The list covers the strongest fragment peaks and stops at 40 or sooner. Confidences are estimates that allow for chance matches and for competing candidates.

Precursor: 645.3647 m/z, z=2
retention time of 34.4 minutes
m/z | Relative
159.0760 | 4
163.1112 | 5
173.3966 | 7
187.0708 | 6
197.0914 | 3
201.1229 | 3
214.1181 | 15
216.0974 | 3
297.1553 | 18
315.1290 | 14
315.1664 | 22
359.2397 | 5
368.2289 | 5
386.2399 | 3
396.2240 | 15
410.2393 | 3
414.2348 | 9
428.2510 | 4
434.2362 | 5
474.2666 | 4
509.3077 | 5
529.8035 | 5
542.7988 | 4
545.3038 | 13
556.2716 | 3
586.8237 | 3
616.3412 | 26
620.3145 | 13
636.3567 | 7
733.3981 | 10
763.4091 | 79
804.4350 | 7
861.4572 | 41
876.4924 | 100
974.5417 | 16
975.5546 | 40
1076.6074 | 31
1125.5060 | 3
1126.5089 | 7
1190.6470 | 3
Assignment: VNTVIFAADLAR
Reliability: 99%
Molecular formula: C58H96N16O17; Calculated mass: 1288.7139 Da; Cleavages seen: 9 of 11; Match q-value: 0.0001; Species: Ferrimicrobium acidiphilum
Interpreted peaks:
m/z 359.2397: y3
m/z 474.2666: y4
m/z 545.3038: y5
m/z 616.3412: y6
m/z 763.4091: y7
m/z 876.4924: y8
m/z 975.5546: y9
m/z 1076.6074: y10
m/z 1190.6470: y11
m/z 214.1181: b2
m/z 315.1664: b3
m/z 414.2348: b4
m/z 529.8035: y10-H2O^2
m/z 586.8237: y11-H2O^2
m/z 197.0914: b2-NH3
m/z 297.1553: b3-H2O
m/z 396.2240: b4-H2O
m/z 509.3077: b5-H2O
m/z 386.2399: a4
m/z 636.3567: prec-H2O^2
m/z 159.0760: internal AD-CO
m/z 187.0708: internal AD
m/z 201.1229: internal TV
m/z 216.0974: internal NT
m/z 428.2510: internal NTVI

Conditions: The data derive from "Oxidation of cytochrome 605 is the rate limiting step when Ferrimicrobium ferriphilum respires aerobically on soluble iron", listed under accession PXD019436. Taxon: Ferrimicrobium acidiphilum DSM 19497. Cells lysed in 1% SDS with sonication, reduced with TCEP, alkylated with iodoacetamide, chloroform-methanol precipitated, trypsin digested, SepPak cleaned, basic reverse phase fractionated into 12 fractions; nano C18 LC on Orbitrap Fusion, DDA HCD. Sample conditions: run type: fraction series; strain: DSM 19497; material: cells; fraction: basic reverse phase fraction 11. The proteins were cleaved with trypsin. Instrument: Orbitrap Fusion, HCD.